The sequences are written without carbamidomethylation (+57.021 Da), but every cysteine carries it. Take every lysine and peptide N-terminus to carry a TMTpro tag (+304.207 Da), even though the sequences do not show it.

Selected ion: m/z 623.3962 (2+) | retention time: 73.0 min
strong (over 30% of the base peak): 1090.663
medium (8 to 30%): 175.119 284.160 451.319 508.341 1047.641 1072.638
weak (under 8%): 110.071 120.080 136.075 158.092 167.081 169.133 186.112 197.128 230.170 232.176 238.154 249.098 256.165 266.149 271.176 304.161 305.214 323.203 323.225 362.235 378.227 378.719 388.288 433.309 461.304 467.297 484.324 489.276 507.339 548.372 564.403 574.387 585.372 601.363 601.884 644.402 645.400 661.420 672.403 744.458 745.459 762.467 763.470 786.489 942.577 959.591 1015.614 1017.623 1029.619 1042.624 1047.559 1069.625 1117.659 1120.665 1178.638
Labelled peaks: 158.092 y1-17 | 175.119 y1 | 271.176 y2-17 | 305.214 whole tag | 362.235 b1 | 433.309 a2 | 461.304 b2 | 467.297 y4-17 | 484.324 y4 | 574.387 b3 | 585.372 y5 | 661.420 b4 | 672.403 y6 | 744.458 b5-18 | 762.467 b5
Sequence: GVISTPVIR, probability 99%
Modifications: only the fixed ones
Molecular formula: C50[13C]7H101N13[15N]2O15
Calculated mass: 1244.7777 Da
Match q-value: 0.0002
Neutral mass: 1244.778 Da

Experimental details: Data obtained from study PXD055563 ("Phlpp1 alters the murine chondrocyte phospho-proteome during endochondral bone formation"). The sample was obtained from Mus musculus. The sample: material: chondrocytes; extract: total protein (unenriched); fraction: 10. The digestion used trypsin. Instrument | Orbitrap Fusion Lumos.